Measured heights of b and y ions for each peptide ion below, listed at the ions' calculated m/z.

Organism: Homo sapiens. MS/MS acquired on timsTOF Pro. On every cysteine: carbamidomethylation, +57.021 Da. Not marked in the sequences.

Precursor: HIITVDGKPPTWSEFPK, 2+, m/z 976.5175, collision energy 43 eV
1. 251.150 100% "b2"
2. 679.377 100% "b6"
3. 564.350 82% "b5"
4. 465.282 73% "b4"
5. 736.399 58% "b7"
6. 364.234 52% "b3"
7. 244.166 40% "y2"
8. 793.388 38% "y6"
9. 864.494 35% "b8"
10. 1701.885 27% "y15"
11. 1388.684 25% "y12"
12. 1088.541 24% "y9"
13. 991.488 12% "y8"

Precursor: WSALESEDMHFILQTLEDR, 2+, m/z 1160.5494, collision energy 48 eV
1. 345.156 100% "b3"
2. 419.188 95% "y3"
3. 1134.615 80% "y9"
4. 874.463 75% "y7"
5. 674.314 36% "b6"
6. 761.379 36% "y6"
7. 987.547 34% "y8"

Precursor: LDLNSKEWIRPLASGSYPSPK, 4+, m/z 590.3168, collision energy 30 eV
1. 686.883 100% "y13++"
2. 628.343 55% "b10++"
3. 1099.578 37% "b9"
4. 676.870 31% "b11++"
5. 591.314 27% "y5"
6. 552.290 25% "y11++"
7. 342.202 24% "b3"
8. 630.341 24% "y12++"
9. 229.118 24% "b2"
10. 1259.674 16% "y12"
11. 800.415 15% "b7"
12. 733.412 7% "b12++"
13. 543.277 6% "b5"
14. 986.494 6% "b8"
15. 844.444 6% "y15++"

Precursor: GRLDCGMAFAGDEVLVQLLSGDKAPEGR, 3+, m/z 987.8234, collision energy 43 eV
1. 635.841 100% "y12++"
2. 415.212 81% "y8++"
3. 659.293 79% "b6"
4. 829.416 74% "y8"
5. 1142.616 74% "y11"
6. 442.241 71% "b4"
7. 846.398 71% "b16++"
8. 1153.051 67% "b22++"
9. 529.273 66% "y5"
10. 515.270 65% "y10++"
11. 232.140 56% "y2"
12. 741.917 56% "y14++"
13. 740.321 53% "b14++"
14. 458.728 52% "y9++"
15. 772.395 51% "y7"
16. 657.368 49% "y6"
17. 977.516 46% "y19++"
18. 1270.675 41% "y12"
19. 458.236 40% "y4"
20. 791.452 38% "y15++"
21. 1369.743 34% "y13"
22. 626.266 33% "b12++"
23. 690.787 32% "b13++"
24. 966.969 29% "b18++"
25. 1380.567 29% "b13"
26. 1482.828 27% "y14"
27. 1479.635 24% "b14"
28. 861.371 15% "b8"
29. 1008.439 14% "b9"
30. 916.448 13% "y9"
31. 1029.532 13% "y10"
32. 790.333 12% "b7"
33. 1252.617 12% "b24++"
34. 1691.788 12% "b16"

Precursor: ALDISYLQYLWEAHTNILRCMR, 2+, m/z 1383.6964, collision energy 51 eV
1. 622.291 100% "y4"
2. 300.155 74% "b3"
3. 466.190 71% "y3"
4. 663.335 49% "b6"
5. 413.239 48% "b4"
6. 776.419 47% "b7"
7. 1180.625 43% "b10"
8. 500.271 26% "b5"

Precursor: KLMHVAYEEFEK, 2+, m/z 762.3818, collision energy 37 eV
1. 609.354 100% "b5"
2. 972.497 62% "b8"
3. 844.372 50% "y6"
4. 1395.661 35% "y11"
5. 680.391 34% "b6"
6. 423.224 33% "y3"
7. 552.266 32% "y4"
8. 276.155 31% "y2"
9. 373.227 25% "b3"
10. 1151.537 23% "y9"
11. 915.409 23% "y7"
12. 510.286 22% "b4"
13. 843.455 18% "b7"
14. 681.309 15% "y5"
15. 1282.577 9% "y10"
16. 1101.540 8% "b9"
17. 1014.478 7% "y8"

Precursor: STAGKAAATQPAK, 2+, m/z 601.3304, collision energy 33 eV
1. 544.309 100% "y5"
2. 218.150 67% "y2"
3. 759.400 62% "b9"
4. 1055.548 52% "b12"
5. 443.261 45% "y4"
6. 587.315 11% "b7"

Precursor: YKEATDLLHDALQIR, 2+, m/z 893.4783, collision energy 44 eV
1. 965.553 100% "y8"
2. 852.469 62% "y7"
3. 416.262 61% "y3"
4. 593.293 38% "b5"
5. 492.245 33% "b4"
6. 1071.547 32% "b9"
7. 708.320 28% "b6"
8. 600.383 27% "y5"
9. 421.208 25% "b3"
10. 821.404 22% "b7"
11. 1186.574 19% "b10"
12. 1294.711 19% "y11"
13. 1365.749 15% "y12"
14. 1494.791 15% "y13"
15. 529.346 10% "y4"
16. 288.203 8% "y2"
17. 715.410 8% "y6"
18. 934.488 8% "b8"
19. 1078.637 7% "y9"

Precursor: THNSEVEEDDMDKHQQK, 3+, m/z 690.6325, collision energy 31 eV
1. 916.392 100% "y15++"
2. 637.278 82% "y10++"
3. 569.231 79% "b5"
4. 834.334 70% "b14++"
5. 1156.439 61% "b10"
6. 572.756 59% "y9++"
7. 668.384 58% "y5"
8. 859.370 53% "y14++"
9. 898.363 48% "b15++"
10. 783.411 44% "y6"
11. 1287.479 40% "b11"
12. 440.189 38% "b4"
13. 797.342 38% "b7"
14. 1144.505 37% "y9"
15. 515.243 35% "y8++"
16. 668.300 34% "b6"
17. 239.114 28% "b2"
18. 275.171 28% "y2"
19. 353.157 27% "b3"
20. 540.289 27% "y4"
21. 926.385 26% "b8"
22. 403.230 24% "y3"
23. 962.392 24% "b16++"
24. 1029.478 21% "y8"
25. 1041.412 21% "b9"
26. 701.799 11% "y11++"

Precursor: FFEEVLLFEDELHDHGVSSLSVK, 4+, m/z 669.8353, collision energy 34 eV
1. 899.934 100% "y16++"
2. 553.229 95% "b4"
3. 652.298 89% "b5"
4. 956.476 83% "y17++"
5. 761.878 67% "y14++"
6. 826.400 61% "y15++"
7. 639.844 47% "y12++"
8. 583.302 43% "y11++"
9. 620.361 39% "y6"
10. 882.412 39% "b14++"
11. 913.510 37% "y9"
12. 424.187 37% "b3"
13. 1028.986 36% "b17++"
14. 824.898 35% "b13++"
15. 1062.552 35% "y19++"
16. 704.365 34% "y13++"
17. 1013.018 34% "y18++"
18. 1165.596 31% "y11"
19. 333.213 31% "y3"
20. 295.144 30% "b2"
21. 1028.537 28% "y10"
22. 878.466 27% "b7"
23. 446.297 25% "y4"
24. 765.382 25% "b6"
25. 457.259 18% "y9++"
26. 533.329 16% "y5"
27. 776.451 16% "y8"
28. 719.430 8% "y7"

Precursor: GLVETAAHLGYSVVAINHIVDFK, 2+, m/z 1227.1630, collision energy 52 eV
1. 508.277 100% "y4"
2. 872.462 94% "y7"
3. 1199.605 62% "b12"
4. 571.309 59% "b6"
5. 1254.720 52% "y11"
6. 1056.584 41% "y9"
7. 949.510 33% "b10"
8. 779.405 30% "b8"
9. 892.489 17% "b9"
10. 621.361 16% "y5"

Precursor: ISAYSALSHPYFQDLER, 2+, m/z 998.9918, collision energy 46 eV
1. 807.400 100% "y6"
2. 272.160 84% "b3"
3. 593.293 75% "b6"
4. 1067.516 74% "y8"
5. 660.331 73% "y5"
6. 435.224 68% "b4"
7. 706.377 53% "b7"
8. 417.246 52% "y3"
9. 930.468 42% "b9"
10. 970.463 36% "y7"
11. 532.273 34% "y4"
12. 1204.575 26% "y9"
13. 1291.607 14% "y10"
14. 793.409 13% "b8"
15. 1475.728 13% "y12"

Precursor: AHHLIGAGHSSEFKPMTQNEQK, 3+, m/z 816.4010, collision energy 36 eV
1. 1120.050 100% "y20++"
2. 672.826 99% "b13++"
3. 599.292 81% "b12++"
4. 938.436 77% "y17++"
5. 901.444 61% "b17++"
6. 1103.551 56% "y9"
7. 1087.016 51% "b20++"
8. 346.162 41% "b3"
9. 1051.520 41% "y19++"
10. 700.389 39% "b7"
11. 994.978 39% "y18++"
12. 534.770 36% "b11++"
13. 646.315 31% "y5"
14. 874.407 28% "y15++"
15. 757.410 27% "b8"
16. 552.279 17% "y9++"
17. 459.246 16% "b4"
18. 404.214 15% "y3"
19. 518.257 15% "y4"
20. 572.330 15% "b5"
21. 975.456 15% "y8"
22. 736.873 13% "b14++"
23. 747.363 13% "y6"

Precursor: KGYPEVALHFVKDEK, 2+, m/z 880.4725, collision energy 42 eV
1. 349.187 100% "b3"
2. 745.388 90% "b7"
3. 765.414 87% "y6"
4. 391.182 67% "y3"
5. 858.472 67% "b8"
6. 618.346 65% "y5"
7. 1015.557 60% "y8"
8. 1411.758 57% "y12"
9. 446.240 54% "b4"
10. 1086.594 49% "y9"
11. 575.282 48% "b5"
12. 674.351 45% "b6"
13. 1185.663 39% "y10"
14. 902.473 38% "y7"
15. 519.277 27% "y4"
16. 1241.668 27% "b11"
17. 276.155 25% "y2"
18. 1142.599 16% "b10"
19. 995.531 11% "b9"